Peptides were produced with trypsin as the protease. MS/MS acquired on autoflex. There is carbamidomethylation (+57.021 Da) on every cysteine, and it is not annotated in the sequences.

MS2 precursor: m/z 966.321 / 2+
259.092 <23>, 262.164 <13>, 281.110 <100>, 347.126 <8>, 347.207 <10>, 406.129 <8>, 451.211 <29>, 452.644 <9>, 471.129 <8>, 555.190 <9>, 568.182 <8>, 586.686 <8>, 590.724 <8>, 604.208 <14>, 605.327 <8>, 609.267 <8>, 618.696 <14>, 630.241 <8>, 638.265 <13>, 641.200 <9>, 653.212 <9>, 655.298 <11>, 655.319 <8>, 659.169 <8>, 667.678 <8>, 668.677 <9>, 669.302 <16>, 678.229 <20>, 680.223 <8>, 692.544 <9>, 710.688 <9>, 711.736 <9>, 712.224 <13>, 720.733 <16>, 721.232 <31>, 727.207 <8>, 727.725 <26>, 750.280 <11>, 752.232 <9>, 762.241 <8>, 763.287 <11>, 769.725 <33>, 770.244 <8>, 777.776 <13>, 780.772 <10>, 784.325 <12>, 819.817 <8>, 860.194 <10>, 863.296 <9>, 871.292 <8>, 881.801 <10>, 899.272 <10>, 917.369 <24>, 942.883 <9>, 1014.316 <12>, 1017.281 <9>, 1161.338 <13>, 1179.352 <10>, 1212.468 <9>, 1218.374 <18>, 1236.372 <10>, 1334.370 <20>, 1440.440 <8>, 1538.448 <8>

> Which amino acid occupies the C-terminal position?
The residue is aspartate (D).

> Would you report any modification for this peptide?
Yes. Present: phosphorylation on S6 and oxidation on M10.

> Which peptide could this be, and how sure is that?
EESEES[Phospho]DEDM[Oxidation]GFGLFD
Confidence: 0.95

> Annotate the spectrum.
mz,ion
259.092,b2
281.110,y2
451.211,y4
604.208,b5
655.319,y6
784.325,y7-H2O
917.369,y8
1179.352,b10-H3PO4
1236.372,b11-H3PO4
1334.370,b11
1538.448,b13

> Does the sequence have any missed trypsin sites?
There are none.

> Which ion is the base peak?
m/z 281.110 is labelled y2, which refers to the last 2 residues (FD), charge 1+.

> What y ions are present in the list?
y2, y4, y6 and y8.